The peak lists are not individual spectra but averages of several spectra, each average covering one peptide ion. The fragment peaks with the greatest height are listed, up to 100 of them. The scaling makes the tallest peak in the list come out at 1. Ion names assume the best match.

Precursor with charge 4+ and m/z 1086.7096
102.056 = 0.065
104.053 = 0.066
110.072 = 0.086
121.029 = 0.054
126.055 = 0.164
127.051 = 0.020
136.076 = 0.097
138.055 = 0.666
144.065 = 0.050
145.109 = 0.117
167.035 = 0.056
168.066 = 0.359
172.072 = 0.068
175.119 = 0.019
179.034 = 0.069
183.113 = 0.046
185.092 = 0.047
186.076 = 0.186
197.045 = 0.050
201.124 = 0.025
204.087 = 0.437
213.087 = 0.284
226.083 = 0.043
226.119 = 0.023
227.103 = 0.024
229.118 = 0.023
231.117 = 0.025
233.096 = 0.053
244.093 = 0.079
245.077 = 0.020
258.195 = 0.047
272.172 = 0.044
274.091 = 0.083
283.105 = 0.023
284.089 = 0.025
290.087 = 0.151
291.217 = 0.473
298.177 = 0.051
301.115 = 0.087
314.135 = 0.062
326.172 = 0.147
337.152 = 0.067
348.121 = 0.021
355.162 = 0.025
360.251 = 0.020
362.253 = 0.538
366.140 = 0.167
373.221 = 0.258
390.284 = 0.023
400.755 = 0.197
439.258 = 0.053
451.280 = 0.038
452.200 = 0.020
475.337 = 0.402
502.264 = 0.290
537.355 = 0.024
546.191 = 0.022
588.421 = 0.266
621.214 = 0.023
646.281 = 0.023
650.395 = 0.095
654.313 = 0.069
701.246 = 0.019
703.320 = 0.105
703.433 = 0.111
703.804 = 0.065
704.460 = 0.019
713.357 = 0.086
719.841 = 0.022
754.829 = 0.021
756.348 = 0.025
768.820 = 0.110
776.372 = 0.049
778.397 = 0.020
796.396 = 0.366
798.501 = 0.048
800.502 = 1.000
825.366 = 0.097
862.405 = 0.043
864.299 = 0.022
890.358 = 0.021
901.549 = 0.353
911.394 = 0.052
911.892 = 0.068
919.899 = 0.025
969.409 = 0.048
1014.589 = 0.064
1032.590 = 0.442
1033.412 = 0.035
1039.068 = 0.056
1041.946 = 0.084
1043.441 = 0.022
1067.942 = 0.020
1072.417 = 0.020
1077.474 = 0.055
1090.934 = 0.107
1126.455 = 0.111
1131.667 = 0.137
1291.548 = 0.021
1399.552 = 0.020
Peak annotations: [(291.217, "y(1)"), (362.253, "y(2)"), (475.337, "y(3)"), (588.421, "y(4)"), (800.502, "y(6)"), (400.755, "y(6) 2+"), (901.549, "y(7)"), (451.280, "y(7) 2+"), (1032.590, "y(8)"), (1131.667, "y(9)"), (258.195, "b(1)"), (373.221, "b(2)"), (502.264, "b(3)"), (713.357, "b(5)"), (1291.548, "b(9)"), (646.281, "b(9) 2+"), (768.820, "b(11) 2+"), (825.366, "b(12) 2+"), (911.394, "b(14) 2+"), (1033.412, "b(16) 2+"), (1090.934, "b(17) 2+"), (1126.455, "b(18) 2+"), (1014.589, "y(8)-H2O"), (796.396, "b(6)-H3PO4"), (654.313, "b(10)-H3PO4 2+"), (719.841, "b(11)-H3PO4 2+"), (776.372, "b(12)-H3PO4 2+"), (862.405, "b(14)-H3PO4 2+"), (1041.946, "b(17)-H3PO4 2+"), (1077.474, "b(18)-H3PO4 2+"), (172.072, "int. GN"), (185.092, "int. PD-CO"), (201.124, "int. EV-CO"), (213.087, "int. PD"), (226.083, "int. NE-H2O"), (227.103, "int. EP"), (229.118, "int. EV"), (231.117, "int. VM"), (233.096, "int. MT"), (244.093, "int. NE"), (245.077, "int. DE"), (283.105, "int. EGN-H2O"), (301.115, "int. EGN"), (314.135, "int. TPD"), (326.172, "int. PDI"), (439.258, "int. PDIL"), (756.348, "int. PYHNMI"), (102.056, "imm E"), (104.053, "imm M"), (110.072, "imm H"), (136.076, "imm Y"), (145.109, "intact tag"), (911.892, "b(14) 2+ 13C")]
Rank 1: (itraq4)-IDEPNT(ph)PYHNMIGDDEDAYSDS(ph)EGNEVMTPDILAK(itraq4), 0.50; else (itraq4)-IDEPNT(ph)PYHNMIGDDEDAYS(ph)DSEGNEVMTPDILAK(itraq4), 0.40; else (itraq4)-IDEPNT(ph)PYHNMIGDDEDAY(ph)SDSEGNEVMTPDILAK(itraq4), 0.05
The doubt is over which residue is modified.
Protein: Protein phosphatase inhibitor 2 (Ppp1r2, Q9DCL8)

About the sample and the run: The sample derives from Mus musculus. For these spectra the fragmentation method was HCD.